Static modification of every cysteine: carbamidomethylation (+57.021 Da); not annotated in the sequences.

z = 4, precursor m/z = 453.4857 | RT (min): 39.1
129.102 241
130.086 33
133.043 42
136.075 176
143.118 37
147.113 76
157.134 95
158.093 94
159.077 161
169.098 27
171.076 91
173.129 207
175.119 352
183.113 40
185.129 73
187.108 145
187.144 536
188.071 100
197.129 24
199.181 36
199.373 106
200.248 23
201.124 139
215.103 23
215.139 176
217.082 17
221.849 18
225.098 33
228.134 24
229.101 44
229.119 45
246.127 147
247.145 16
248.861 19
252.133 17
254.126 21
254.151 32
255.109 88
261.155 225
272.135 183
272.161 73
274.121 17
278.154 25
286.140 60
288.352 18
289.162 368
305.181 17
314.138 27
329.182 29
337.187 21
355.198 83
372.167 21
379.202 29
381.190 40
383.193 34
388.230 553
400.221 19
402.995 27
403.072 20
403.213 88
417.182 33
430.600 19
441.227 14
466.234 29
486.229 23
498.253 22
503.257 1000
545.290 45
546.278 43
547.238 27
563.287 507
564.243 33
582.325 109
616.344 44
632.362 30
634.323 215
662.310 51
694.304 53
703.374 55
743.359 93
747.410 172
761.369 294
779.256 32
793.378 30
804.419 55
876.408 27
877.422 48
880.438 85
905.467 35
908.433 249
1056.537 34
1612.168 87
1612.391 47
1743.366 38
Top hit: TLNAHSHFVTSLDVNR (99%)
Mods: none
Backbone bonds with an ion: 12 of 15
Order not shown by the fragments: T1-L2, H5-H7
Ion assignments:
- 158.093: y1-NH3
- 173.129: internal-VT-CO
- 175.119: y1
- 183.113: internal-VT-H2O
- 187.108: internal-DV-CO
- 187.144: a2
- 197.129: b2-H2O
- 201.124: internal-VT
- 215.103: internal-DV
- 215.139: b2
- 225.098: internal-HS
- 228.134: internal-LN
- 229.119: internal-LD
- 247.145: internal-FV
- 252.133: y4++
- 272.135: y2-NH3
- 289.162: y2
- 329.182: b3
- 372.167: internal-SHF
- 381.190: b7++
- 383.193: b4-NH3
- 388.230: y3
- 400.221: b4
- 486.229: y4-NH3
- 503.257: y4
- 546.278: b15+++
- 616.344: y5
- 703.374: y6
- 743.359: b7-H2O
- 761.369: b7
- 804.419: y7
- 880.438: a8
- 908.433: b8

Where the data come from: Sample source (organism): Schistosoma mansoni. Sample conditions: material: esophageal fragment; time: adult, 45 days after mouse infection. The protease here was trypsin.